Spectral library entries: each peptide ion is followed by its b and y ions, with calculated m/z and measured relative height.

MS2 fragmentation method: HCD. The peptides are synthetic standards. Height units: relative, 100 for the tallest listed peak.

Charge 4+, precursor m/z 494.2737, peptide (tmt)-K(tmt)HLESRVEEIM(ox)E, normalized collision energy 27
148.060;19 y(1)
295.096;6 y(2)
479.957;3 b(8) 3+
483.810;8 b(4) 2+
522.972;71 b(9) 3+
560.666;100 b(10) 3+
609.678;49 b(11) 3+
783.954;3 b(9) 2+
840.496;2 b(10) 2+

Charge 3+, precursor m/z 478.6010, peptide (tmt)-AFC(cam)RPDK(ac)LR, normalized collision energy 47
175.119;83 y(1)
288.203;13 y(2)
301.207;100 b(1)
335.698;2 y(5) 2+
382.707;7 b(4) 2+
448.276;52 b(2)
458.309;57 y(3)
488.747;22 b(6) 2+
573.336;20 y(4)
608.306;9 b(3)
670.388;42 y(5)

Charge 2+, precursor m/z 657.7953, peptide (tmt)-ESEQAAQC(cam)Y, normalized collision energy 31
182.081;8 y(1)
342.112;57 y(2)
359.213;5 b(1)
446.245;3 b(2)
470.170;4 y(3)
575.287;18 b(3)
703.346;58 b(4)
774.383;87 b(5)
845.420;100 b(6)
973.479;85 b(7)
1133.509;2 b(8)